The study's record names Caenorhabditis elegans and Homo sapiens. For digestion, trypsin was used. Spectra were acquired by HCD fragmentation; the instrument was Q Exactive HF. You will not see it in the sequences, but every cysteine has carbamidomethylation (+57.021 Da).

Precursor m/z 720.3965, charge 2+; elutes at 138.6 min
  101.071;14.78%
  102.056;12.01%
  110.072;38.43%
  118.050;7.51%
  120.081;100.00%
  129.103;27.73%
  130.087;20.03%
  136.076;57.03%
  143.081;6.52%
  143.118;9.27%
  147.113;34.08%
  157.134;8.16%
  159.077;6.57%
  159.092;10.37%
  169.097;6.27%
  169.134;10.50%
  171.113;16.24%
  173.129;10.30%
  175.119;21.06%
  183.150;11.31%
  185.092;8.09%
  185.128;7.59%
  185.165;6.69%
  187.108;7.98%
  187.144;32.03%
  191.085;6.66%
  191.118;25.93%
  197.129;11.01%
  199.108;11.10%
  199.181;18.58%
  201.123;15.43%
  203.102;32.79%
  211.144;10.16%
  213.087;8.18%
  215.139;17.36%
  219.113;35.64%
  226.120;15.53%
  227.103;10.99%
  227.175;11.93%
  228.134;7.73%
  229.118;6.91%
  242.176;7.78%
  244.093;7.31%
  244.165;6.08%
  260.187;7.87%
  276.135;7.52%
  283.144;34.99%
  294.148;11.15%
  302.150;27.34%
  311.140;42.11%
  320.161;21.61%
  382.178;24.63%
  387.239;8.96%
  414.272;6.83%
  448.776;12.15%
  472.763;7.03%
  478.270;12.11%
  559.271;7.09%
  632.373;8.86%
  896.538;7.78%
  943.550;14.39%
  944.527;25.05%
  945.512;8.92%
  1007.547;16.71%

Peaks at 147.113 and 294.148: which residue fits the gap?
The residue matching the gap of 147.035 is methionine (M) with oxidation, residue mass 147.035.

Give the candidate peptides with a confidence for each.
FATITTDVLALM[+15.9949]K
Estimated confidence: 99%
Alternatives: nothing close

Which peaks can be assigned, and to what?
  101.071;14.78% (?)
  102.056;12.01% (?)
  110.072;38.43% (?)
  118.050;7.51% (?)
  120.081;100.00% (immonium F)
  129.103;27.73% (y1-H2O)
  130.087;20.03% (y1-NH3)
  136.076;57.03% (?)
  143.081;6.52% (?)
  143.118;9.27% (?)
  147.113;34.08% (y1)
  157.134;8.16% (?)
  159.077;6.57% (?)
  159.092;10.37% (?)
  169.097;6.27% (?)
  169.134;10.50% (?)
  171.113;16.24% (?)
  173.129;10.30% (?)
  175.119;21.06% (?)
  183.150;11.31% (?)
  185.092;8.09% (?)
  185.128;7.59% (?)
  185.165;6.69% (?)
  187.108;7.98% (?)
  187.144;32.03% (?)
  191.085;6.66% (?)
  191.118;25.93% (a2)
  197.129;11.01% (?)
  199.108;11.10% (?)
  199.181;18.58% (?)
  201.123;15.43% (?)
  203.102;32.79% (?)
  211.144;10.16% (?)
  213.087;8.18% (?)
  215.139;17.36% (?)
  219.113;35.64% (b2)
  226.120;15.53% (?)
  227.103;10.99% (?)
  227.175;11.93% (?)
  228.134;7.73% (?)
  229.118;6.91% (?)
  242.176;7.78% (?)
  244.093;7.31% (?)
  244.165;6.08% (?)
  260.187;7.87% (?)
  276.135;7.52% (y2-H2O)
  283.144;34.99% (?)
  294.148;11.15% (y2)
  302.150;27.34% (b3-H2O)
  311.140;42.11% (?)
  320.161;21.61% (b3)
  382.178;24.63% (?)
  387.239;8.96% (?)
  414.272;6.83% (y4-CH4SO)
  448.776;12.15% (?)
  472.763;7.03% (?)
  478.270;12.11% (y4)
  559.271;7.09% (?)
  632.373;8.86% (?)
  896.538;7.78% (?)
  943.550;14.39% (y9-CH4SO)
  944.527;25.05% (?)
  945.512;8.92% (?)
  1007.547;16.71% (y9)

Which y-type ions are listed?
y1, y2, y4 and y9.

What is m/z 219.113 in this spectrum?
At m/z 219.113: b2, corresponding to the first 2 residues (FA), charge 1+.

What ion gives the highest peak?
Peak at m/z 120.081, assigned immonium F: the immonium ion of phenylalanine.